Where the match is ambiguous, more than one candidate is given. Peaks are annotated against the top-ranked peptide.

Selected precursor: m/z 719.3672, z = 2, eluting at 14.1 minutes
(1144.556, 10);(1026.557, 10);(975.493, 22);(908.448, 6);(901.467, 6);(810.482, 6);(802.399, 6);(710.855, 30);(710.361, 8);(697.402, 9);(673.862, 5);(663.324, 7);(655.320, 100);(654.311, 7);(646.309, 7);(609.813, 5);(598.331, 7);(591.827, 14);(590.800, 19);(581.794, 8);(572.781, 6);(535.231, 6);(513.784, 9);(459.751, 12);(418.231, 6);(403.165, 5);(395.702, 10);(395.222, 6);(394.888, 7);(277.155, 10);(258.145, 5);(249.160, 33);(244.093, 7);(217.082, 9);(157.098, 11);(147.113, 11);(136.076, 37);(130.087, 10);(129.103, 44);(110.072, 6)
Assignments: {"y1": 147.113, "y5": 663.324, "y7(2+)": 459.751, "b2": 277.155, "b9(2+)": 581.794, "b10(2+)": 646.309, "y1-18": 129.103, "y1-17": 130.087, "y2-18": 258.145, "y6-17": 802.399, "y7-17": 901.467, "y10-17(2+)": 654.311, "a2": 249.160, "parent-18(2+)": 710.361, "parent-17(2+)": 710.855, "Imm-Y": 136.076}
Candidates:
- LYNEVRAC(+57.02)REK (0.99)
Formula: C60H100N20O19S; Calculated monoisotopic mass: 1436.7194 Da; Share of listed intensity explained: 44%; Bond coverage: 5 of 10; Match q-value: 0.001; Source protein: Protein arginine N-methyltransferase 5 (Prmt5, Q8CIG8); Protein's organism: Mus musculus; Observed mass: 1436.720 Da

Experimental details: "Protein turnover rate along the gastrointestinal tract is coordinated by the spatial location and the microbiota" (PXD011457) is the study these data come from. The sample was prepared from Mus musculus. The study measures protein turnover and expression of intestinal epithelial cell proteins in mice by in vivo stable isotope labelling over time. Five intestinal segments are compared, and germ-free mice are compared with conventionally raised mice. Sample details: fraction: SAX fraction pH 11. Proteolytic enzyme: trypsin. Ions fragmented via HCD.